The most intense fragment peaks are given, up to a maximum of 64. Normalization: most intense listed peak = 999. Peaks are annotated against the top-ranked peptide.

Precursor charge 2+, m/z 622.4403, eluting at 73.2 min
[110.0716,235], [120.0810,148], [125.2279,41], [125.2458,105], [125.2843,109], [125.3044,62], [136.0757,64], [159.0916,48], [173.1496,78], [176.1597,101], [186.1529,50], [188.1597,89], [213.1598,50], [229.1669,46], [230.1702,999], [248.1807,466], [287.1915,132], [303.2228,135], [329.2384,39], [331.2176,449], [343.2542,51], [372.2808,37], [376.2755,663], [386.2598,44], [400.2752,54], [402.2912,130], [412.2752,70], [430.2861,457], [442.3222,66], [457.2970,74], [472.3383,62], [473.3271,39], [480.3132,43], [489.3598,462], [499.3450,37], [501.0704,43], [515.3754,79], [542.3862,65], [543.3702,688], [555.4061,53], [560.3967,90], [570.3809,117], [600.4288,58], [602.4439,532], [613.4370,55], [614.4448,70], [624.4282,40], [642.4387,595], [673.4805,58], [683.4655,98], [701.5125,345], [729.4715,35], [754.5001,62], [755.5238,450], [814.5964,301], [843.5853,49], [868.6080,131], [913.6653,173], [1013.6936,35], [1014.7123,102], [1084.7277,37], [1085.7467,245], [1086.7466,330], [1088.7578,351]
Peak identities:
intact tag: 230.1702
b3: 543.3702
y1: 376.2755
b4: 642.4387
y3: 602.4439
y2: 489.3598
b2: 430.2861
b5: 755.5238
b1: 331.2176
y4: 701.5125
y5: 814.5964
y6: 913.6653
a1: 303.2228
b6: 868.6080
a2: 402.2912
a3: 515.3754
b2-H2O: 412.2752
a4: 614.4448
y2-NH3: 472.3383
precursor-H2O²⁺: 613.4370
int. VL: 213.1598
b4-H2O: 624.4282
Suggested sequence: [TMT6plex]-TVLVILK[TMT6plex] 0.99
Elemental formula: C54[13C]8H112N10[15N]2O13
Calculated mass: 1242.8681 Da
Mass error: -1.6 ppm
Intensity explained: 63%
Precursor neutral mass: 1242.866 Da
Order taken from the database: none
Likely co-fragmented peptide: [TMT6plex]-GLGILALK[TMT6plex]/2 at m/z 621.93, with b2 400.2752, b3 457.2970, y3 560.3967, b4 570.3809, y4 673.4805, b5 683.4655, b6 754.5001, y6 843.5853

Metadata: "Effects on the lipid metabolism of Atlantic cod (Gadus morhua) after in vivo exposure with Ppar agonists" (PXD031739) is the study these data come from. The sample under study is from Gadus morhua. The sample: material: liver. Protease used: trypsin. How were the spectra acquired? On Q Exactive, using HCD.